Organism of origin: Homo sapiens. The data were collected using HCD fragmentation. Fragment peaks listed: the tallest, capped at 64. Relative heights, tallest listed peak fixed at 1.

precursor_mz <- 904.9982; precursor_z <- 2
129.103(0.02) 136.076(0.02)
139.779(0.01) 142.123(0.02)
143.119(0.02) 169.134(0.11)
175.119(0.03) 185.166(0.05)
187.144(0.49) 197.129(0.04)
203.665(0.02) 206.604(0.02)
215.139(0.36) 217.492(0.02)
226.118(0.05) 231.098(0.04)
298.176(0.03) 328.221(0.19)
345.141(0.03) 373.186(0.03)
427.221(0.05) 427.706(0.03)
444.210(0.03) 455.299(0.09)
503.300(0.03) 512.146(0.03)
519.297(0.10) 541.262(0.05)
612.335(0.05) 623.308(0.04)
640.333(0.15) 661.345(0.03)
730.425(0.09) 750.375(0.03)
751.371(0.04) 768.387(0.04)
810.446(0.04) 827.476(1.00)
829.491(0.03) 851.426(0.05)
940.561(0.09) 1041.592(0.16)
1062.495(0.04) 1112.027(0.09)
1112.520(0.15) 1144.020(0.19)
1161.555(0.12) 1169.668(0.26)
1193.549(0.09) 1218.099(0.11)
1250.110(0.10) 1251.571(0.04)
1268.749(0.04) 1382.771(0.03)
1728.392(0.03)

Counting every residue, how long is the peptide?
Number of residues: 16.

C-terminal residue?
Arginine, written R.

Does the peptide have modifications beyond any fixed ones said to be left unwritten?
No, nothing to report.

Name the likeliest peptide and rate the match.
* PVTENVQTIPPPYVVR - 0.99

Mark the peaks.
175.12 y1
730.43 y6
827.48 y7
940.56 y8
1169.67 y10
1268.75 y11
1382.77 y12
197.13 b2
298.18 b3
427.22 b4
541.26 b5
640.33 b6
768.39 b7
519.30 y4-17
810.45 y7-17
623.31 b6-17
750.38 b7-18
751.37 b7-17
851.43 b8-18
169.13 a2
612.34 a6
187.14 internal TI-28
215.14 internal TI
231.10 internal TE
345.14 internal TEN
444.21 internal VTEN
136.08 imm. Y

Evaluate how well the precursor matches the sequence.
Calculated m/z: 904.9989; error: -0.8 ppm.

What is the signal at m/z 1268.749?
That's y11 at m/z 1268.749, in other words the last 11 residues (VQTIPPPYVVR), charge 1+.

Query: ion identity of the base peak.
At m/z 827.476: y7, corresponding to the last 7 residues (PPPYVVR), charge 1+.

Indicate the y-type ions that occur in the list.
y1, y6, y7, y8, y10, y11 and y12.